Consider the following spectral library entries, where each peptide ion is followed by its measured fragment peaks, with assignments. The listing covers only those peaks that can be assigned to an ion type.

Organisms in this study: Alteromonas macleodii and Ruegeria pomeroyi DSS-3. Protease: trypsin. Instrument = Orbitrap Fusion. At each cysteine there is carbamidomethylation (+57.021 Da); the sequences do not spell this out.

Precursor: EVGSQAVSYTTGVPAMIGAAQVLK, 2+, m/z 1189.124
200.103 79 int. QA
229.118 77 b2
273.120 77 int. GSQ
299.172 88 int. QAV
344.155 137 int. GSQA
355.163 83 b4-H2O
483.217 153 b5-H2O
487.325 77 y4
554.258 407 b6-H2O
558.359 139 y5
572.268 251 b6
629.399 93 y6
653.332 131 b7-H2O
671.337 120 b7
686.420 304 y7
1098.634 999 y11
1254.724 219 y13
1355.774 143 y14
1456.820 271 y15
1457.826 292 y15 isotope
1619.892 153 y16
1706.922 408 y17
1805.995 96 y18
1807.000 117 y18 isotope
Confidence in the match: 99%

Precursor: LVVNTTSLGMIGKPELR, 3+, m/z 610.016
175.119 126 y1
185.165 999 a2
186.123 174 int. GK
213.159 603 b2
214.118 193 int. VN
216.097 125 int. NT
288.202 278 y2
514.298 424 y4
600.841 109 y11++
642.395 78 y5
651.367 128 y12++
699.413 509 y6
701.889 124 y13++
702.391 127 y13++ isotope
750.402 88 y14-NH3++
758.911 167 y14++
808.442 191 y15++
812.498 275 y7
943.538 111 y8
1000.559 547 y9
1113.644 153 y10
1200.675 227 y11
1301.724 104 y12
Confidence in the match: 99%

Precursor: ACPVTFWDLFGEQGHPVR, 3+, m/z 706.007
159.091 283 Imm-W
169.133 999 int. PV-CO
175.119 323 y1
197.128 598 int. PV
201.123 190 int. VT
204.080 443 a2
221.128 272 int. TF-CO
232.075 765 b2
235.120 104 int. HP
249.123 147 int. TF
280.165 256 int. PVT-H2O
298.175 521 int. PVT
302.114 166 int. WD
371.239 869 y3
445.244 185 int. PVTF
449.180 159 int. FWD
508.299 167 y4
550.230 135 int. TFWD
565.320 347 y5
693.378 339 y6
720.853 182 y12++
721.355 188 y12++ isotope
746.347 196 int. PVTFWD
822.421 162 y7
844.911 179 y14++
845.415 221 y14++ isotope
879.441 991 y8
942.971 107 y16++
943.469 194 y16++ isotope
1026.510 756 y9
1139.592 388 y10
1254.623 592 y11
1440.704 460 y12
1587.769 184 y13
1688.820 186 y14
Confidence in the match: 99%

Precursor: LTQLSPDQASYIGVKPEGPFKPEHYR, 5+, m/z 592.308
300.118 86 int. SPD
325.186 259 b3-H2O
341.145 244 int. PDQ
343.197 276 b3
351.171 216 y5++
428.177 99 int. SPDQ
456.281 172 b4
475.241 176 y3
525.304 166 b5-H2O
543.314 189 b5
547.622 276 y14+++
565.790 238 y9++
585.318 337 y15+++
639.671 160 y16+++
656.340 176 int. PEGPFK
668.682 240 y17+++
678.837 779 y11++
692.361 88 y18+++
692.695 158 y18+++ isotope
701.335 999 y5
742.885 244 y12++
820.929 470 y14++
829.431 87 y6
877.474 175 y15++
1130.570 98 y9
1356.670 225 y11
Confidence in the match: 99%